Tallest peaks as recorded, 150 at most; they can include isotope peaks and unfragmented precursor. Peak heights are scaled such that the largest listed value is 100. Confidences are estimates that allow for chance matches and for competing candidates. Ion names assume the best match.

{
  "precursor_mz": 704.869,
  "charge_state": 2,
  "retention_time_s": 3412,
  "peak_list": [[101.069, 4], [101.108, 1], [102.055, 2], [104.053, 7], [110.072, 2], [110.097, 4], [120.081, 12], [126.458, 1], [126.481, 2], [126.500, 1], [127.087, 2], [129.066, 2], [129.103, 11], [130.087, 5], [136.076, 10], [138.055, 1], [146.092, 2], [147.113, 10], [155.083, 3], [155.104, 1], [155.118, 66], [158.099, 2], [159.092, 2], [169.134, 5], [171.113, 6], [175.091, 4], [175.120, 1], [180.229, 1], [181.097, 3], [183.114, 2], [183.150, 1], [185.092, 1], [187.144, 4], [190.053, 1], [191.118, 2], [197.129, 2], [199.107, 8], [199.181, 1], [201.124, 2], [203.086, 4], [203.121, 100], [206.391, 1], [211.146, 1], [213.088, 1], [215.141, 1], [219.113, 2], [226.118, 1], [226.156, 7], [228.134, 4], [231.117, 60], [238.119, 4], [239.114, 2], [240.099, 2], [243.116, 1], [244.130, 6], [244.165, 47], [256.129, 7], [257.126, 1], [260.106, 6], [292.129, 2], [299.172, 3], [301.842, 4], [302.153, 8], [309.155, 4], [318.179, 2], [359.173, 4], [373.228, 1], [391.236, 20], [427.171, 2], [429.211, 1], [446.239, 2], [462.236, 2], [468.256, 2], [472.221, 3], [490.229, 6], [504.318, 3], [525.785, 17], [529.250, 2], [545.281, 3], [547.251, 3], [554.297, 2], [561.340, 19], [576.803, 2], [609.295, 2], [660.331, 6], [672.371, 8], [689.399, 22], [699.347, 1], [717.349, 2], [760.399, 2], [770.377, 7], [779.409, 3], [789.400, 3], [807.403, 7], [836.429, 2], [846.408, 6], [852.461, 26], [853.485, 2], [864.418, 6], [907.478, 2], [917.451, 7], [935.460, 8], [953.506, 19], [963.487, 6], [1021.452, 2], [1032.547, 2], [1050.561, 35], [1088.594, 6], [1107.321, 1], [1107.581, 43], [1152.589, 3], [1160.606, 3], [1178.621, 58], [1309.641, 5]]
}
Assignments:
101.069: imm Q
101.108: imm K
104.053: imm M
120.081: imm F
127.087: internal GP-CO
129.066: internal AG
129.103: y1-H2O
130.087: y1-NH3
136.076: imm Y
147.113: y1
155.083: internal GP
171.113: internal GL
175.091: internal MA-CO
181.097: internal PT-H2O
199.107: internal PT
203.086: internal MA
203.121: a2
226.118: internal AGP
226.156: y2-H2O
231.117: b2
238.119: internal GPT-H2O
244.165: y2
256.129: internal GPT
260.106: internal MAG
292.129: internal YQ
299.172: internal QGL
302.153: b3
318.179: internal GLF
359.173: b4
391.236: y3
446.239: internal QGLF
462.236: internal YQGL
468.256: y8-H2O++
490.229: internal PTYQ
504.318: y4
525.785: y9++
547.251: internal PTYQG
554.297: y10++
561.340: y5
660.331: internal PTYQGL
672.371: y6-NH3
689.399: y6
852.461: y7
953.506: y8
1032.547: y9-H2O
1050.561: y9
1107.581: y10
1160.606: y11-H2O
1178.621: y11
Best candidate: VMAGPTYQGLFPK - confident
Modified residues: none
Formula: C66H101N15O17S
Monoisotopic mass: 1407.7221 Da
Matched intensity: 73%
Backbone bonds with an ion: 11 of 12
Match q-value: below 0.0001
From protein: Putative signalling cascade component (pro40, Q6KCN9)
Position in protein: 994-1006
Species: Sordaria macrospora

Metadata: Species: Sordaria macrospora. Experimental condition: strain: R19027 (wild type); genotype: wild type; genome: PRJNA391581; material: mycelium; time: 7 days; medium: BMM liquid medium; method: trypsin digestion, pH 8. Enzyme: trypsin.